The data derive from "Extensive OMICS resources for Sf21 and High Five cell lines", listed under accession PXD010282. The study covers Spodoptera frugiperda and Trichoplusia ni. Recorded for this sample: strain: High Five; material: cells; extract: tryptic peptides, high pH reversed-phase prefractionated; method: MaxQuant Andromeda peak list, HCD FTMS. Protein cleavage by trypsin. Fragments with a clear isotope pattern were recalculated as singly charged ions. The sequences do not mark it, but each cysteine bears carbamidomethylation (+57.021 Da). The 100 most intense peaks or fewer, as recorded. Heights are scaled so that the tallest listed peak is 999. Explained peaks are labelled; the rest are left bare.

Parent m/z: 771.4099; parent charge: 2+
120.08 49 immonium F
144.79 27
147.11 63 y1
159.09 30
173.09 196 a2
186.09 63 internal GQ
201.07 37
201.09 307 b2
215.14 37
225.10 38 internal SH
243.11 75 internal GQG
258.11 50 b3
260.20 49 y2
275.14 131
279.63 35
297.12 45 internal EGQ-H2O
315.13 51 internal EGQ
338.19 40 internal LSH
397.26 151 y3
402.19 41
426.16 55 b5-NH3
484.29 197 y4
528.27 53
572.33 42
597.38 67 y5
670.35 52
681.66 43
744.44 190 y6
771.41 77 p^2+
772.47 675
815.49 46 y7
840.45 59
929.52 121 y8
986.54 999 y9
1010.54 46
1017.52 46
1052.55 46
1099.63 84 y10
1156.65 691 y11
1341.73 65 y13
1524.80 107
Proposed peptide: AEGQGLGNAFLSHIK, probability 0.99
Formula: C68H108N20O21
Bond coverage: 13 of 14
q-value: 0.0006
Specificity: one end was not made by the enzyme